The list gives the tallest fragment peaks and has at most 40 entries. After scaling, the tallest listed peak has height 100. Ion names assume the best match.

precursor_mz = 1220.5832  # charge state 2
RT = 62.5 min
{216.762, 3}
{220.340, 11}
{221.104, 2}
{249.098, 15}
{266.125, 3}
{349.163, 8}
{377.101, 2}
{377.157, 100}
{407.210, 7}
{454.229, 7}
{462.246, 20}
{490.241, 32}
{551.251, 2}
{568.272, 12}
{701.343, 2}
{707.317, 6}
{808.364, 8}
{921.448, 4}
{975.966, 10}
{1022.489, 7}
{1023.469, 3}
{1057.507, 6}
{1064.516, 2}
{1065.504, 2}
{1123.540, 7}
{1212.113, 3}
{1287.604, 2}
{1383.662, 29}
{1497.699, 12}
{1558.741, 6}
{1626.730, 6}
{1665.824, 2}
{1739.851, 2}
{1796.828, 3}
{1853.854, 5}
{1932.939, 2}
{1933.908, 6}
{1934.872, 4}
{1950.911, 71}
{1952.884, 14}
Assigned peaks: 407.210: y3 | 707.317: y6 | 808.364: y7 | 921.448: y8 | 1022.489: y9 | 1123.540: y10 | 1383.662: y12 | 1497.699: y13 | 1626.730: y14 | 1739.851: y15 | 1796.828: y16 | 1853.854: y17 | 1950.911: y18 | 975.966: y18++ | 249.098: b2 | 377.157: b3 | 490.241: b4 | 701.343: b7 | 1057.507: b10 | 1932.939: y18-H2O | 1933.908: y18-NH3 | 221.104: a2 | 349.163: a3 | 462.246: a4 | 266.125: internal HQ | 454.229: internal LENP | 568.272: internal PGGLEN
Peptide call: (-17.03)-QHQIPGGLENPYTTLTANDMTR
Confidence: 99%
Modifications: cyclisation to pyroglutamate on the N-terminus
Elemental formula: C104H162N30O36S
Calculated monoisotopic mass: 2439.1489 Da
Error: +1.2 ppm
Share of listed intensity explained: 88%
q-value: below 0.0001
Protein match: Alpha-actinin, sarcomeric (Actn, P18091)
Organism: Drosophila melanogaster
Neutral mass: 2439.152 Da
Residues whose order the peaks leave open: Q1-H2, P11-Y12, A17-D19, M20-R22

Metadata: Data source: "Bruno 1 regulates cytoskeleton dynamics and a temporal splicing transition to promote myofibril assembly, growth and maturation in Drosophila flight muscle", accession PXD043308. In terms of species, the sample is from Drosophila melanogaster. Sample details: material: flight muscle. Peptides were generated by digestion with trypsin. Fragmentation was carried out by HCD, with Q Exactive HF as the instrument.